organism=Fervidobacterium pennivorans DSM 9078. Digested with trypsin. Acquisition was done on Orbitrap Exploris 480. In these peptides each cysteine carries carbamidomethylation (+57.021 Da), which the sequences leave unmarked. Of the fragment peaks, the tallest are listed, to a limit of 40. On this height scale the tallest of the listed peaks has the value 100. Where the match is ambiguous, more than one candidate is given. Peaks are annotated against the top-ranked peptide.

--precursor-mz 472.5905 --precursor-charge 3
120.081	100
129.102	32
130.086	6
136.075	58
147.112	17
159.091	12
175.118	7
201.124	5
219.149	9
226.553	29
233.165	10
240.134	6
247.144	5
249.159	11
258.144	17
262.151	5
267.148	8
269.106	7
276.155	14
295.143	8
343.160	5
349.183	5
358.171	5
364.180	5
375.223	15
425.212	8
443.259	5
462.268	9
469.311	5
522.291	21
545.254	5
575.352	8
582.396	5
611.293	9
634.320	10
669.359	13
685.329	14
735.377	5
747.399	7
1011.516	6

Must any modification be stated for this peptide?
No, nothing to report.

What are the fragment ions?
147.112 -> y1, 276.155 -> y2, 375.223 -> y3, 522.291 -> y4, 669.359 -> y5, 1011.516 -> y9, 634.320 -> b6, 747.399 -> b7, 129.102 -> y1-H2O, 130.086 -> y1-NH3, 258.144 -> y2-H2O, 249.159 -> a2, 219.149 -> internal-FV-CO, 247.144 -> internal-FV, 267.148 -> internal-FF-CO, 295.143 -> internal-FF, 343.160 -> internal-DGGL, 358.171 -> internal-KDGG, 120.081 -> imm(F), 136.075 -> imm(Y)

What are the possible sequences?
YLKDGGLFFVEK
Confidence in the match: very high, 99%

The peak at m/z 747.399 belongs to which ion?
The signal at m/z 747.399 is annotated b7: the first 7 residues (YLKDGGL), charge 1+.

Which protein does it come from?
Metal-dependent phosphoesterase, PHP family (Ferpe_0949, H9UC16), residues 155 to 166.

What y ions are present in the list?
y1, y2, y3, y4, y5 and y9.